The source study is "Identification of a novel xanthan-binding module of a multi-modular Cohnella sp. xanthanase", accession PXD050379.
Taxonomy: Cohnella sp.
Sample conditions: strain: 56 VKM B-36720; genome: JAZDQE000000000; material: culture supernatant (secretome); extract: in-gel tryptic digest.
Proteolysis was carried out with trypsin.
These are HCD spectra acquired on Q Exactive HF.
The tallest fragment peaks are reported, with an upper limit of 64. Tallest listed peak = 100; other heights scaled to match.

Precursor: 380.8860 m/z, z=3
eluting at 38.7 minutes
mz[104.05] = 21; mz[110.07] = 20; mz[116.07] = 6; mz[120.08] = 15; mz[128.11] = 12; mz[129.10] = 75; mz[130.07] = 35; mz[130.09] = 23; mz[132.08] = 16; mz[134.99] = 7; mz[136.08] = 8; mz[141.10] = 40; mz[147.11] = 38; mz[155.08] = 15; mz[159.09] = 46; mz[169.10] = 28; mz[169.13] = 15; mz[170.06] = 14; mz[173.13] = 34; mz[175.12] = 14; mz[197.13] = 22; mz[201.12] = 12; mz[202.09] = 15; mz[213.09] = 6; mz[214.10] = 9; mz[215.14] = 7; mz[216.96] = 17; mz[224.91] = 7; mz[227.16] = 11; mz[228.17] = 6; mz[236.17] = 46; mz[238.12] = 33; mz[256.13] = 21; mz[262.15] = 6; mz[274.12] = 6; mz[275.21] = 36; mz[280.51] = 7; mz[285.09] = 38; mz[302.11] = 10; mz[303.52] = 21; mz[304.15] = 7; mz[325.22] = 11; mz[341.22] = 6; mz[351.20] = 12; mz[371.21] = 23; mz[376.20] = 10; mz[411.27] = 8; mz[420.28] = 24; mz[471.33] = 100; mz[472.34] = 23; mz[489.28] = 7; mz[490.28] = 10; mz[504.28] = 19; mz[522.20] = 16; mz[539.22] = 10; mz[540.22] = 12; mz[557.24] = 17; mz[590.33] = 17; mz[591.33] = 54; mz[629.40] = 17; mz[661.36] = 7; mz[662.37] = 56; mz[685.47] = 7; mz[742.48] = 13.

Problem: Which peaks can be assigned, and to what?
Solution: 147.11 (y1), 275.21 (y2), 471.33 (y4), 236.17 (y4 2+), 685.47 (y6), 742.48 (y7), 420.28 (y8 2+), 280.51 (y8 3+), 302.11 (b2), 557.24 (b5), 129.10 (y1-H2O), 130.09 (y1-NH3), 411.27 (y8-H2O 2+), 539.22 (b5-H2O), 274.12 (a2), 238.12 (internal PGT-H2O), 256.13 (internal PGT), 325.22 (internal PVK), 159.09 (immonium W)

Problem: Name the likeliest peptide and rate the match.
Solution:
* WDPGTIPVKK: 99%